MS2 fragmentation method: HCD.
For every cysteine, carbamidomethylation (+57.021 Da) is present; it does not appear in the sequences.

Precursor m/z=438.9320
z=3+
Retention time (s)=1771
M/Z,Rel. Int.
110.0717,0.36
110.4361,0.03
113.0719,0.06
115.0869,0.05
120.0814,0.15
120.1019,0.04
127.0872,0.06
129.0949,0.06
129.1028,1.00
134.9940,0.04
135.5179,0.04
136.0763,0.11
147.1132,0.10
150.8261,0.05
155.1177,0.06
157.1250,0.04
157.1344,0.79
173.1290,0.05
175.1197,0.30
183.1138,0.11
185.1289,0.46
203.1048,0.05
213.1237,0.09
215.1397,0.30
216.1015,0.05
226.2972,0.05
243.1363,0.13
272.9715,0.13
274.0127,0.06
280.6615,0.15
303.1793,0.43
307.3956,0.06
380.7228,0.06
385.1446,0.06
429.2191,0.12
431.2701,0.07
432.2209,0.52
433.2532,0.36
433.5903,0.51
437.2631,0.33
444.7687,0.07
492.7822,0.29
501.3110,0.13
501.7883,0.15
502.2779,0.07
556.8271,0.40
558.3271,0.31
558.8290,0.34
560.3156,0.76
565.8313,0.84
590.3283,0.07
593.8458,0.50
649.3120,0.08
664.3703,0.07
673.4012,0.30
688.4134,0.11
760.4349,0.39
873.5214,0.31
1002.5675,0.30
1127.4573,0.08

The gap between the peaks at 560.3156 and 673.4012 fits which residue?
The peaks are 113.0856 apart, matching leucine or isoleucine (L/I) with residue mass 113.0841.

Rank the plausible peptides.
1. KAIELSLKEQR (confidence 99%)

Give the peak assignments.
y1 175.1197, y2 303.1793, y3 432.2209, y4 560.3156, y4++ 280.6615, y5 673.4012, y6 760.4349, y6++ 380.7228, y7 873.5214, y7++ 437.2631, y8 1002.5675, y8++ 501.7883, y9++ 558.3271, y10++ 593.8458, y8-H2O++ 492.7822, b2-NH3 183.1138, b4-NH3++ 213.1237, parent-NH3+++ 433.2532, int(AI-CO) 157.1344, int(AI) 185.1289, int(IE-CO) 215.1397, int(IE) 243.1363, parent-NH3+++ M+1 433.5903, y9++ M+1 558.8290

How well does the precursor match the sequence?
That is an error of +5.7 ppm, since the calculated m/z is 438.9295.